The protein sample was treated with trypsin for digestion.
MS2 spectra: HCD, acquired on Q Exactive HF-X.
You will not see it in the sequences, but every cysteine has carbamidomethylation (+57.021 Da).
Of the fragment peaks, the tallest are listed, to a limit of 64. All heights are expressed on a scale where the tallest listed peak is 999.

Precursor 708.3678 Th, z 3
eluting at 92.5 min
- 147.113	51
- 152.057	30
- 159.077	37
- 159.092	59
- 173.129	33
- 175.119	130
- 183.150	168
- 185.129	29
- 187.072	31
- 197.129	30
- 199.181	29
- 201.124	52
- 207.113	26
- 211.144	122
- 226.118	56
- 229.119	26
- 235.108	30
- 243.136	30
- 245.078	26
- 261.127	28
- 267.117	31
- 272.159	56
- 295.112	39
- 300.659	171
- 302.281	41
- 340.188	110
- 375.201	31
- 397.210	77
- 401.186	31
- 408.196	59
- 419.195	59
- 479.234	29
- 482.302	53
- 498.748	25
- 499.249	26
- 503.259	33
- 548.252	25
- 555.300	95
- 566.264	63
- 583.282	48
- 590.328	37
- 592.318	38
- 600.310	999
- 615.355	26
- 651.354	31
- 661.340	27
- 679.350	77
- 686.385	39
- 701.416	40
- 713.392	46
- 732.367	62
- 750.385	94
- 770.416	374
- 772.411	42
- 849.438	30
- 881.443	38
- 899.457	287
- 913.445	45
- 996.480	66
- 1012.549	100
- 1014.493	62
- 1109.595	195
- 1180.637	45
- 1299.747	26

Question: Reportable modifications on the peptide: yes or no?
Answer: Yes, this peptide carries oxidation on M4.

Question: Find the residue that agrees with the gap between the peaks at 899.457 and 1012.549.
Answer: Here the gap is 113.092, a match for leucine or isoleucine (L/I) with its residue mass of 113.084.

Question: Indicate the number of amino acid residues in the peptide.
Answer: Length: 19 residues.

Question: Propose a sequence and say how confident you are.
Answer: SALM[Oxidation]FLAYTPLEGIPQAER (0.99)

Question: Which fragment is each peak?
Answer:
mz,ion
159.077,b2
175.119,y1
183.150,int PL-28
185.129,int AL
187.072,int EG
207.113,int AY-28
211.144,int PL
226.118,int PQ
235.108,int AY
243.136,int LE
261.127,int LM[Oxidation]
267.117,int M[Oxidation]F-28
272.159,b3
295.112,int M[Oxidation]F
300.659,y5^2+
340.188,int PLE
375.201,y3
397.210,int PLEG
401.186,b4-18
408.196,int LM[Oxidation]F
419.195,b4
479.234,int ALM[Oxidation]F
503.259,y4
548.252,b5-18
555.300,y10^2+
566.264,b5
583.282,y5-17
600.310,y5
651.354,a6
661.340,b6-18
679.350,b6
686.385,b7-64
713.392,y6
732.367,b7-18
750.385,b7
770.416,y7
881.443,y8-18
899.457,y8
913.445,b8
996.480,b9-18
1012.549,y9
1014.493,b9
1109.595,y10

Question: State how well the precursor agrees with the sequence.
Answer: Using the theoretical m/z of 708.3662, one obtains an error of +2.2 ppm.

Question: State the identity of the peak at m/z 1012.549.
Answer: m/z 1012.549 is assigned as y9, that is, the last 9 residues (LEGIPQAER), charge 1+.

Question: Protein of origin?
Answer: 26S proteasome subunit like protein (Esi_0280_0027, D7FUW8), residues 174 to 192.

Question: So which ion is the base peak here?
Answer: It is y5 at m/z 600.310: the last 5 residues (PQAER), charge 1+.